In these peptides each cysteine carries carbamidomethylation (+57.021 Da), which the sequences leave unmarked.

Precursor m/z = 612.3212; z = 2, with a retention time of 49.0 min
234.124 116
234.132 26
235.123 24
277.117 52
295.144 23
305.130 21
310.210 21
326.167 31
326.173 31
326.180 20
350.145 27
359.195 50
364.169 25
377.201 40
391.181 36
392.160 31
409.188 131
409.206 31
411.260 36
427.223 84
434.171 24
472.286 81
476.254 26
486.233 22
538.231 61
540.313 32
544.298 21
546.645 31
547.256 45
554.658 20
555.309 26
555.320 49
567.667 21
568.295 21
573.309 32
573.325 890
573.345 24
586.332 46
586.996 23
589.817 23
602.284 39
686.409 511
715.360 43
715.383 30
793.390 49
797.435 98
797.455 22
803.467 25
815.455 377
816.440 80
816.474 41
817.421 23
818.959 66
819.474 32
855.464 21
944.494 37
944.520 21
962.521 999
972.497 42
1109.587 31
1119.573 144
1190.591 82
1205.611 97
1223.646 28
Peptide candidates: {"NFFELPVETK": "99%"}
Modifications: none | Theoretical neutral mass: 1222.6234 Da | Intensity explained: 67% | Cleavages seen: 6 of 9 | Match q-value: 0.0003 | Neutral mass: 1222.628 Da | Residues the ladder does not order: P6-V7, E8-K10
Fragment matches: a2 (234.12) | internal FE (277.12) | internal FF (295.14) | internal PVE (326.17) | y3-H2O (359.20) | y3 (377.20) | b3-H2O (391.18) | b3-NH3 (392.16) | b3 (409.19) | internal PVET (427.22) | b4 (538.23) | y5-H2O (555.31) | y5 (573.33) | y6 (686.41) | y7-H2O (797.44) | y7 (815.46) | y8 (962.52) | y9 (1109.59)

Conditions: Derived from Chryseobacterium nematophagum. The enzyme used for digestion was trypsin. The data come from timsTOF HT.